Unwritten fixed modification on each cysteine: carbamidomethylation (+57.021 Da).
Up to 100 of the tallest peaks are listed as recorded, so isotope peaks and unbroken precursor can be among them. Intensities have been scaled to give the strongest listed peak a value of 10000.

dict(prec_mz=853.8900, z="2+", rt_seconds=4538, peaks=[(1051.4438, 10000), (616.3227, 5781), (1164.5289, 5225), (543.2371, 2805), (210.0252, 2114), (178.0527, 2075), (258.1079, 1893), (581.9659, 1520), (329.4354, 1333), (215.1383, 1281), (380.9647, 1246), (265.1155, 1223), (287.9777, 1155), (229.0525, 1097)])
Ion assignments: y9 = 1051.4438; y10 = 1164.5289; b5 = 543.2371; int. QE = 258.1079
Putative peptide: DVQEAIGEQMNTESR
Confidence: 0.60
Lower-ranked matches: -
Observed mass: 1705.765 Da

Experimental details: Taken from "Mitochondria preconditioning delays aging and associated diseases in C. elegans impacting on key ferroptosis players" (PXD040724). Taxonomy: Caenorhabditis elegans. Sample details: material: whole worms; extract: tryptic digest of worm lysate. Protease for the digest: trypsin. These spectra were measured on Q Exactive.